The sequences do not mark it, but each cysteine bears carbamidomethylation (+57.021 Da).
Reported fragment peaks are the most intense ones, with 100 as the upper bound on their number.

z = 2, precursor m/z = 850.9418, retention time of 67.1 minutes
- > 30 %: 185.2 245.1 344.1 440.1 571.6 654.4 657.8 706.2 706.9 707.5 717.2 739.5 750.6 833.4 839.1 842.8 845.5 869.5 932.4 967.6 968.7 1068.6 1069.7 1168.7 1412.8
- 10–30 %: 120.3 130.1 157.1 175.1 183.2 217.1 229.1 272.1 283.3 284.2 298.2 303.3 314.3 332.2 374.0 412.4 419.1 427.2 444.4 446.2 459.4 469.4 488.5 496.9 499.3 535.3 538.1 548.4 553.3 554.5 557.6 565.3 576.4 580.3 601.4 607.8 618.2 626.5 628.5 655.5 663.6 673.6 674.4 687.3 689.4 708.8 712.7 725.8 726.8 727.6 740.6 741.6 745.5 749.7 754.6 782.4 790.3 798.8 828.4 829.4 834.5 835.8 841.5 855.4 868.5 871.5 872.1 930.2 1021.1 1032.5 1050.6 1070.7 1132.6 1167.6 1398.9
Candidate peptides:
- TTSPFVTVEWLHQR	very high
PTMs: none; Monoisotopic mass: 1699.8682 Da; Explained intensity: 26%; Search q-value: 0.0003; Protein's organism: Methylorubrum extorquens; Observed mass: 1699.869 Da
Labelled peaks:
- F immonium, 120.3
- y1-H2O, 157.1
- y1 or a2, 175.1
- b2-H2O, 185.2
- b3-H2O, 272.1
- y2, 303.3
- y3, 440.1
- y4, 553.3
- y10++, 657.8
- y11++, 706.9
- y5, 739.5
- y5 M+1, 740.6
- b8, 833.4
- p-NH3++, 842.8
- y6, 868.5
- y7, 967.6
- y7 M+1, 968.7
- y8-H2O, 1050.6
- y8, 1068.6
- y9, 1167.6
- b12, 1398.9

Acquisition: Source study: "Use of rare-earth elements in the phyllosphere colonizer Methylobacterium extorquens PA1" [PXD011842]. Organism: Methylorubrum extorquens PA1. Conditions of this sample: strain: PA1; material: bacterial cells; setting: in planta (Arabidopsis thaliana phyllosphere). Protein cleavage by trypsin. Precursors were fragmented using HCD; instrument: Orbitrap Fusion. Expect fragment mass errors of up to 0.5 m/z.